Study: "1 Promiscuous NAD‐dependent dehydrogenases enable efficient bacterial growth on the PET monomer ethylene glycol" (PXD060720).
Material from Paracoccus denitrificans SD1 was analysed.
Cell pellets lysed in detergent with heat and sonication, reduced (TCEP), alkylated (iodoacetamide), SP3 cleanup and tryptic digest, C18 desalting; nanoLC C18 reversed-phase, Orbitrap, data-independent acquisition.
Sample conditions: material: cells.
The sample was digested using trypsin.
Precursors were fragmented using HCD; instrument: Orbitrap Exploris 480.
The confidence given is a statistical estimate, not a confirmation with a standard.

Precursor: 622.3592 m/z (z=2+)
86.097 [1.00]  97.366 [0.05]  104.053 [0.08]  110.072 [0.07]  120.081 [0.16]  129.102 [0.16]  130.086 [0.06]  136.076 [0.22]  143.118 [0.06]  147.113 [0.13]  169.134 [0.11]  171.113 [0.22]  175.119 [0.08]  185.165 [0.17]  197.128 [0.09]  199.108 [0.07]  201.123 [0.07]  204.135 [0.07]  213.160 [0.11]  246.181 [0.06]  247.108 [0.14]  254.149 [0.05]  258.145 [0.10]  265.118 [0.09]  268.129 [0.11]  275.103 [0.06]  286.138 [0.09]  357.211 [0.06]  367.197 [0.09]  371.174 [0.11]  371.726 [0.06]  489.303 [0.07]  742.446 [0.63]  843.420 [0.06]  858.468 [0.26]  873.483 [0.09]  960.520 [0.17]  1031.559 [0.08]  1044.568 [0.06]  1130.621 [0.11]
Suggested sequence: IGLSMPGVTLAGK - firm, 99%
Mods: none; Chemical formula: C55H98N14O16S; Share of listed intensity explained: 56%; Cleavages seen: 8 of 12; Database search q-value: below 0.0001; Protein match: Rhamnosyl transferase (Pden_0752, A1B020); Residues: 207-219; Observed mass: 1242.704 Da
Assignments:
86.097 [1.00](immonium L/I)  97.366 [0.05](?)  104.053 [0.08](immonium M)  110.072 [0.07](?)  120.081 [0.16](?)  129.102 [0.16](y1-H2O)  130.086 [0.06](y1-NH3)  136.076 [0.22](?)  143.118 [0.06](a2)  147.113 [0.13](y1)  169.134 [0.11](?)  171.113 [0.22](b2)  175.119 [0.08](?)  185.165 [0.17](?)  197.128 [0.09](?)  199.108 [0.07](?)  201.123 [0.07](int. LS)  204.135 [0.07](y2)  213.160 [0.11](?)  246.181 [0.06](?)  247.108 [0.14](?)  254.149 [0.05](int. PGV)  258.145 [0.10](y3-NH3)  265.118 [0.09](?)  268.129 [0.11](?)  275.103 [0.06](?)  286.138 [0.09](?)  357.211 [0.06](?)  367.197 [0.09](?)  371.174 [0.11](?)  371.726 [0.06](y8++)  489.303 [0.07](y5)  742.446 [0.63](y8)  843.420 [0.06](?)  858.468 [0.26](?)  873.483 [0.09](y9)  960.520 [0.17](y10)  1031.559 [0.08](?)  1044.568 [0.06](?)  1130.621 [0.11](y12)